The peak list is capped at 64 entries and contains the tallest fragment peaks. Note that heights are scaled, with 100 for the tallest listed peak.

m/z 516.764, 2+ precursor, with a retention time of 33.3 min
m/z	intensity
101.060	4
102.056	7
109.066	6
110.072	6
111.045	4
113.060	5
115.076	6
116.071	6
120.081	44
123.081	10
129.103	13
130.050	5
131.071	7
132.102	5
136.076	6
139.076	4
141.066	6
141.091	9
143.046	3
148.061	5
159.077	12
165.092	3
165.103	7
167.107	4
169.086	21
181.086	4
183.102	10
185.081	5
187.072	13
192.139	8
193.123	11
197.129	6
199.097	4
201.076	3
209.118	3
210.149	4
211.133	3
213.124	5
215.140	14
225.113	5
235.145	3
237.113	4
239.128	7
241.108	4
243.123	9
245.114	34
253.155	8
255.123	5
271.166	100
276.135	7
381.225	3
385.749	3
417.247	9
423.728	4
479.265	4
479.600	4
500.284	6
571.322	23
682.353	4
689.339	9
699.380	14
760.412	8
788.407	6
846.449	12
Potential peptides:
  GEFQARVPE | 99%
Modifications: none | Matched intensity: 34% | Backbone bonds with an ion: 7 of 8 | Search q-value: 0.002 | Species: Mus musculus | Precursor neutral mass: 1031.513 Da
What each peak is:
Imm-E: 102.06
Imm-F: 120.08
y1-H2O: 130.05
y1: 148.06
a2: 159.08
b2: 187.07
y2: 245.11
y7(2+): 423.73
y4: 500.28
y5: 571.32
y6-NH3: 682.35
b6: 689.34
y6: 699.38
a7: 760.41
b7: 788.41
y7: 846.45

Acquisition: Derived from Mus musculus. The sample: material: brain; strain: C57BL/KS; genotype: Lepr db/+; health: lean control; time: age 15 weeks. No protease digestion was performed before the peptides were measured. Frag. method: HCD.